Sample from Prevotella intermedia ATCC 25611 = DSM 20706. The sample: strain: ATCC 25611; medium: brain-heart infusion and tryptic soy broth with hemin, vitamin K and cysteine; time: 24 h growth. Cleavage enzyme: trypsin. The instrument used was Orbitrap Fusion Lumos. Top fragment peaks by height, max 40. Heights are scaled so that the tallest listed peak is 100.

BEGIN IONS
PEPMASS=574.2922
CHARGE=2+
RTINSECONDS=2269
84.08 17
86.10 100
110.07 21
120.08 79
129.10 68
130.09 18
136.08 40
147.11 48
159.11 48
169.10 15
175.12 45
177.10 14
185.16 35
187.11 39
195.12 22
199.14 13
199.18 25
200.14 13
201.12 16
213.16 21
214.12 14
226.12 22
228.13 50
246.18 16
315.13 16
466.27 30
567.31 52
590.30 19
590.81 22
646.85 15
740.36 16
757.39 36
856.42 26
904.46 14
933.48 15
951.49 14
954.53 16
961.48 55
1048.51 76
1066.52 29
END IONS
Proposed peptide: VSGFW(+3.99)TGYVK - fairly confident
Mods: oxidation to kynurenine on W5; Formula: C55H78N12O15; Matched intensity: 55%; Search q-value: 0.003; Observed mass: 1146.570 Da; Order taken from the database: G7-Y8
Assigned peaks: y1+ = 147.11, y2+ = 246.18, y4+ = 466.27, y5+ = 567.31, y6+ = 757.39, y7+ = 904.46, y8+ = 961.48, y9+ = 1048.51, b2+ = 187.11, y1-H2O+ = 129.10, y1-NH3+ = 130.09, y6-NH3+ = 740.36, b2-H2O+ = 169.10, b3-H2O+ = 226.12, a2+ = 159.11, imm(K-NH3) = 84.08, imm(F) = 120.08, imm(Y) = 136.08